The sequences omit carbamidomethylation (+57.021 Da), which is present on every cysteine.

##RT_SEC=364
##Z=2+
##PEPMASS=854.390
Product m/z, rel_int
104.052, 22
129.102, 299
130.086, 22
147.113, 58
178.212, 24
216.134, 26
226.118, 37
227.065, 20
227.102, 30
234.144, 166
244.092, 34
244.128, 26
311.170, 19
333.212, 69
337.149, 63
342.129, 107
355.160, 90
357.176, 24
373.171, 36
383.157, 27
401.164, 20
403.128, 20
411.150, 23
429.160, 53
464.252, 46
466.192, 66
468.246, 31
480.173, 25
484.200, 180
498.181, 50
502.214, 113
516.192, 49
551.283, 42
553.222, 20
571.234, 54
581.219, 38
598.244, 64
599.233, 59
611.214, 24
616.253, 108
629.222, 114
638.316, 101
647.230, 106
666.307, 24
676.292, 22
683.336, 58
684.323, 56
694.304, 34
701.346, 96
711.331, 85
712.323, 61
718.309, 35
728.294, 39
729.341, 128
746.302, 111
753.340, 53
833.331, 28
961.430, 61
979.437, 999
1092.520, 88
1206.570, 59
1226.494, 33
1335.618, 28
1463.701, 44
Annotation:
147.113  y1
234.144  y2
333.212  y3
464.252  y4
551.283  y5
638.316  y6
753.340  y7
979.437  y9
1092.520  y10
1206.570  y11
1335.618  y12
1463.701  y13
373.171  b3
502.214  b4
616.253  b5
729.341  b6
129.102  y1-H2O
130.086  y1-NH3
216.134  y2-H2O
961.430  y9-H2O
227.065  b2-H2O
355.160  b3-H2O
484.200  b4-H2O
598.244  b5-H2O
599.233  b5-NH3
711.331  b6-H2O
701.346  a6
227.102  int PE
244.092  int EN
244.128  int DK
342.129  int PED
357.176  int ENI
429.160  int PEDS
516.192  int PEDSS
647.230  int PEDSSM
104.052  immonium M
Best match: EDKENIPEDSSMVSK
ID confidence: almost certain, 99%
Monoisotopic mass: 1706.7669 Da
Intensity explained: 76%
Bonds covered: 12 of 14
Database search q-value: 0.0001

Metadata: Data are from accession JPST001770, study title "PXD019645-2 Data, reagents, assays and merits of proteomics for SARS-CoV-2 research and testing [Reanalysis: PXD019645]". The peptides come from proteins digested with trypsin. The instrument was Orbitrap Fusion Lumos.